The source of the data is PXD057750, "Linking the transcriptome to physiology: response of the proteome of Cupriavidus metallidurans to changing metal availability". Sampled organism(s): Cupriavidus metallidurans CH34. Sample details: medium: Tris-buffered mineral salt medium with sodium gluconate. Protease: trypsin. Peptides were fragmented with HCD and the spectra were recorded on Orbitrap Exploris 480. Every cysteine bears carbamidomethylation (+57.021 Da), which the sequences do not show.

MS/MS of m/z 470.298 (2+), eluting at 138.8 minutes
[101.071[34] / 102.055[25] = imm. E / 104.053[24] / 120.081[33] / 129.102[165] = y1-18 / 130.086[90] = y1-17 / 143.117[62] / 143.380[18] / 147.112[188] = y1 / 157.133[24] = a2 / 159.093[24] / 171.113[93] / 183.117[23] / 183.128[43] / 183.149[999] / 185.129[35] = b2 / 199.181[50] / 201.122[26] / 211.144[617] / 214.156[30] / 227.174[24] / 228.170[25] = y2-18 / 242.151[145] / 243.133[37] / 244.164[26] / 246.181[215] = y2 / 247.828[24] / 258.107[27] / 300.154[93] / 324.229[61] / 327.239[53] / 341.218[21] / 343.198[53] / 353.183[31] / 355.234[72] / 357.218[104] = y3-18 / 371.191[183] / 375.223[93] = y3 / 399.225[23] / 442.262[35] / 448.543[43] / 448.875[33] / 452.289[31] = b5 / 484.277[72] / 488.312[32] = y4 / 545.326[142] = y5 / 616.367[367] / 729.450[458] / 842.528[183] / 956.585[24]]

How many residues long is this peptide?
A total of 9 residues.

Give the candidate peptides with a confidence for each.
1. ALPLGIEVK (prob. 0.99)

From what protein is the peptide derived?
Glycine dehydrogenase (decarboxylating) (gcvP, Q1LHM2), residues 206 to 214.

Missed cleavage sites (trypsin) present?
None were missed.